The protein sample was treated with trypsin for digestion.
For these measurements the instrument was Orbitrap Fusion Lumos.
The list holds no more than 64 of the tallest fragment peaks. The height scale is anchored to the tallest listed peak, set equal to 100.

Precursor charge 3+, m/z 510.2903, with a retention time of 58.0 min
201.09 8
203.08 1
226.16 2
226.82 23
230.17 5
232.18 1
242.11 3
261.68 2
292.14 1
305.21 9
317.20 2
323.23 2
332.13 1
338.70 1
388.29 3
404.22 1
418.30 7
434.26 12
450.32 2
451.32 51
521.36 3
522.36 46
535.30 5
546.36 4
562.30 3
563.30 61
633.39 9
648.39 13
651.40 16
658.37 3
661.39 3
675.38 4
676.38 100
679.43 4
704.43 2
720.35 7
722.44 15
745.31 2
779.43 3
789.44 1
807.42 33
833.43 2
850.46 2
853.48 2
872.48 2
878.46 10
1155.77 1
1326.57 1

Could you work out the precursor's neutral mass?
Taking the proton mass 1.00728 off the m/z and then multiplying by 3 gives 1527.849 Da.

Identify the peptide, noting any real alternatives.
(tmtpro)-EELMAEAK(tmtpro) (99%)

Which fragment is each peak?
676.38 is b3; 563.30 is b2; 451.32 is y1; 522.36 is y2; 807.42 is b4; 651.40 is y3; 722.44 is y4; 648.39 is a3; 434.26 is b1; 878.46 is b5; 305.21 is tag ion; 633.39 is y3-H2O; 201.09 is int AE; 535.30 is a2; 779.43 is a4; 658.37 is b3-H2O; 226.16 is y1++; 704.43 is y4-H2O; 853.48 is y5; 317.20 is y3-H2O++; 261.68 is y2++; 850.46 is a5; 332.13 is int MAE; 203.08 is int MA

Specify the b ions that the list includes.
b1, b2, b3, b4 and b5.

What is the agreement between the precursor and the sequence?
By calculation the m/z is 510.2894, which means an error of +1.8 ppm.